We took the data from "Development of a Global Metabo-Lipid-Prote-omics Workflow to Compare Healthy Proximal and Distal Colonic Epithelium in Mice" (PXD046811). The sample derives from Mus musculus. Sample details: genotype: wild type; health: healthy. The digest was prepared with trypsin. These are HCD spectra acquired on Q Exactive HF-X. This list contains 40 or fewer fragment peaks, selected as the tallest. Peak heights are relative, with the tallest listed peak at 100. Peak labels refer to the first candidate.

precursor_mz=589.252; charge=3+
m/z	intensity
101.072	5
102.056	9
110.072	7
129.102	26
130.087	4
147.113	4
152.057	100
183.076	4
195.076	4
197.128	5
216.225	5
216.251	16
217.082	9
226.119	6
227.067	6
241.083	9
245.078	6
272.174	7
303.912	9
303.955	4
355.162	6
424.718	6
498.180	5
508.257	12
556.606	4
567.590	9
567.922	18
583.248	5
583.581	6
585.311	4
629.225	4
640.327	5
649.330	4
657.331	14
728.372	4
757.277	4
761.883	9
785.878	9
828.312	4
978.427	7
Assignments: y1 +K 147.113, b2 +[-17.0265]-QE 241.083, y1-H2O 129.102, y1-NH3 130.087, p-H2O+++ 583.248, p-NH3+++ 583.581, Imm-Q 101.072, Imm-E 102.056
Leading candidate: [-17.0265]-QEEEMQAKEEEM[+15.9949]QK (uncertain, 40%); alternatively [-17.0265]-QEEEM[+15.9949]QAKEEEMQK (outside chance, 20%)
Localization is not certain.